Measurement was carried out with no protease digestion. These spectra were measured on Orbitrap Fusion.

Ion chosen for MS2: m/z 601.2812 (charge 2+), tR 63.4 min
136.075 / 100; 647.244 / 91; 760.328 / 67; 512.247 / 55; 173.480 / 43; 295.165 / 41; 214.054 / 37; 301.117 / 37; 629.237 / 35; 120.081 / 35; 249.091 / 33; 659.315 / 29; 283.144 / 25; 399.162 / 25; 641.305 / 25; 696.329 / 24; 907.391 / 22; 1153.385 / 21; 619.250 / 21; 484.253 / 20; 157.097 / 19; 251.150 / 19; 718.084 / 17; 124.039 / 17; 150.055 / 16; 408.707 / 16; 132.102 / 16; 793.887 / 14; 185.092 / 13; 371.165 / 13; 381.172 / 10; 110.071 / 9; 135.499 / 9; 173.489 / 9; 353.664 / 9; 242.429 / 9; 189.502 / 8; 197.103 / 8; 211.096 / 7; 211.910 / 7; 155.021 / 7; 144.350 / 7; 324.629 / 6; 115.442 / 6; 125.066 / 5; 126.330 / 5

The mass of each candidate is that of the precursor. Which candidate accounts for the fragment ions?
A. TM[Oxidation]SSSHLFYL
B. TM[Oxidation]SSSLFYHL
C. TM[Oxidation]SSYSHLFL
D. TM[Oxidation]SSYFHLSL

The answer is A. Series b and y, matched ions: 6 for A, 2 for B, 2 for C and 2 for D.

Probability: 99%
Labelled peaks: y1 (132.10); y2 (295.17); b2 (249.09); b6 (647.24); b7 (760.33); b8 (907.39); b2-CH4SO (185.09); b6-H2O (629.24); b7-CH4SO (696.33); a6 (619.25); internal HL (251.15); internal SSSH (399.16); Imm-H (110.07); Imm-F (120.08); Imm-Y (136.08)